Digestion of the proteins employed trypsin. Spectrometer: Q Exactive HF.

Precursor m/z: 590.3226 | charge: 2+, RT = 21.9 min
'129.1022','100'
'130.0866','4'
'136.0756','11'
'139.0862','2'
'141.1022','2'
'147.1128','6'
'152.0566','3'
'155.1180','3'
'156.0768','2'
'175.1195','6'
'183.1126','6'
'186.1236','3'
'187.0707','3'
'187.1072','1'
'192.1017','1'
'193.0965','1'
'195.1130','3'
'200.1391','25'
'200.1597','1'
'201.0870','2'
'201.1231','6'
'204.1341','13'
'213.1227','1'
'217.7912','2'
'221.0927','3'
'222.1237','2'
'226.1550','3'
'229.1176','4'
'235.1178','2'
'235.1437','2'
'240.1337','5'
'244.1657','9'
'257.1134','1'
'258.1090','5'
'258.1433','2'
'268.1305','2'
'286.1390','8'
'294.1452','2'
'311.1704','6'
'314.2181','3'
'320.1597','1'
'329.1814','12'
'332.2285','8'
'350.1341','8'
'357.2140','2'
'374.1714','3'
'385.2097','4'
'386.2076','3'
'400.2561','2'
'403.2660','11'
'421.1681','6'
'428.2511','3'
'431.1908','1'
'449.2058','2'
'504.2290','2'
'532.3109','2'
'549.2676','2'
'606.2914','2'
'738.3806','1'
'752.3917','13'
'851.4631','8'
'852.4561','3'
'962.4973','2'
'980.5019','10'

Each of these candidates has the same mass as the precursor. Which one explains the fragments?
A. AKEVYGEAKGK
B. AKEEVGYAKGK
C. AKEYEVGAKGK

Answer: A, AKEVYGEAKGK. Matched ions (b and y): 11 for A, 8 for B and 8 for C.

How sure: high
Ion assignments: 147.11 y1, 204.13 y2, 332.23 y3, 403.27 y4, 532.31 y5, 752.39 y7, 851.46 y8, 980.50 y9, 200.14 b2, 329.18 b3, 428.25 b4, 129.10 y1-H2O, 130.09 y1-NH3, 186.12 y2-H2O, 187.11 y2-NH3, 314.22 y3-H2O, 258.14 y5-NH3^2, 962.50 y9-H2O, 183.11 b2-NH3, 311.17 b3-H2O, 400.26 a4, 258.11 internal GEA, 320.16 internal VYG, 350.13 internal YGE, 357.21 internal KEV, 421.17 internal YGEA, 449.21 internal EVYG, 136.08 immonium Y